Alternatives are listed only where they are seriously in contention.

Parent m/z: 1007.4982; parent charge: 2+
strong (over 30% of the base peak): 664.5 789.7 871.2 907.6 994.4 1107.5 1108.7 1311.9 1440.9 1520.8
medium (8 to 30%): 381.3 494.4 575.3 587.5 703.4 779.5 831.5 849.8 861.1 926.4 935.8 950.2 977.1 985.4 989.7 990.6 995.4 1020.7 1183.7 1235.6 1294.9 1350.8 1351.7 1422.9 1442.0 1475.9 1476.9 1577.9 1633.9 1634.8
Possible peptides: {"[Carbamidomethyl]-SEYHEQYLKDAVLSFK": "fairly confident"}
Mods: carbamidomethylation on the N-terminus; Molecular formula: C92H136N22O29; Matched intensity: 80%; Bonds covered: 13 of 15; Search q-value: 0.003; Protein match: 5-methyltetrahydropteroyltriglutamate--homocysteine methyltransferase (metE, A6QE38); Protein positions: 600-615
Assignments:
mz,ion
381.3,y3
494.4,y4
664.5,y6
703.4,b5
779.5,y7
789.7,y13²⁺
831.5,b6
861.1,b14²⁺
871.2,y14²⁺
907.6,y8
935.8,y15²⁺
994.4,b7
995.4,b7 M+1
1020.7,y9
1107.5,b8
1108.7,b8 M+1
1183.7,y10
1235.6,b9
1311.9,y11
1350.8,b10
1351.7,b10 M+1
1422.9,y12-H2O
1440.9,y12
1442.0,y12 M+1
1520.8,b12
1577.9,y13
1633.9,b13
1634.8,b13 M+1

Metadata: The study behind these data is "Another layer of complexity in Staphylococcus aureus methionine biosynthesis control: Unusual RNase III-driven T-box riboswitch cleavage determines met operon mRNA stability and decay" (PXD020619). The sample is from Staphylococcus aureus subsp. aureus str. Newman. Recorded for this sample: strain: Newman; material: cells; medium: chemically defined medium without methionine; treatment: methionine addition after methionine deprivation; dose: 10 mM methionine. The sample was digested using trypsin. Fragment tolerance: 0.5 m/z.